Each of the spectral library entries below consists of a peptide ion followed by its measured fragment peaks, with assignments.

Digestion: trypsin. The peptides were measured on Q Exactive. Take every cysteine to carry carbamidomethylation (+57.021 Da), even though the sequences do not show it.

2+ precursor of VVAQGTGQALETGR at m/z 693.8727
171.149 65 a2
175.119 25 y1
183.077 14
186.087 12 internal QG
199.144 65 b2
200.103 25 internal AQ
217.098 11
232.140 13 y2
235.118 17
244.166 35
257.124 12 internal AQG
263.103 20
270.181 9 b3
272.172 40
299.139 22
299.172 11 internal VAQ
327.131 8
333.188 29 y3
462.231 28 y4
478.279 29
550.282 11 y11-H2O 2+
575.317 21 y5
577.357 9
619.304 8
646.354 32 y6
747.367 8
774.412 12 y7
806.416 12
831.433 56 y8
932.481 28 y9
935.460 9
971.491 14 y10-H2O
989.502 100 y10
1062.503 18
1100.547 12
1101.519 9
1114.477 14
1117.563 27 y11
1123.536 9
1188.599 60 y12
Probability: 99%